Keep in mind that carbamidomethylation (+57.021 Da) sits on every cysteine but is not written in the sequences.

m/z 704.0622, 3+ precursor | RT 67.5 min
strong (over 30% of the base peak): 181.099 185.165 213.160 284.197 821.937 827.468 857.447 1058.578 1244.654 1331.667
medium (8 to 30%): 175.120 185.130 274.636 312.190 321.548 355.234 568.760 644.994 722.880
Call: VLALAPTLSGELEAEKAELR (prob. 0.90)
Chemical formula: C93H160N24O31
Mass error: -1.6 ppm
Backbone bonds with an ion: 9 of 19
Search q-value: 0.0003
Source protein: hydroxyacid-oxoacid transhydrogenase (ASPBRDRAFT_36950, A0A1L9V163)
Location: 466-485
Measured neutral mass: 2109.165 Da
Ion assignments: y1 = 175.120 | LA internal = 185.130 | a2 = 185.165 | b2 = 213.160 | b3 = 284.197 | PTL internal = 312.190 | y13²⁺ = 722.880 | y15²⁺ = 821.937 | y16²⁺ = 857.447 | y9 = 1058.578 | y11 = 1244.654 | y12 = 1331.667

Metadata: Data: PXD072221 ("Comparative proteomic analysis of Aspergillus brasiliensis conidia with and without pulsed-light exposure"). The sample is from Aspergillus brasiliensis CBS 101740. The sample: strain: CBS 101740; material: conidia; treatment: pulsed light; dose: 1.24 J/cm2. Proteins were proteolysed with trypsin. MS used: Q Exactive HF.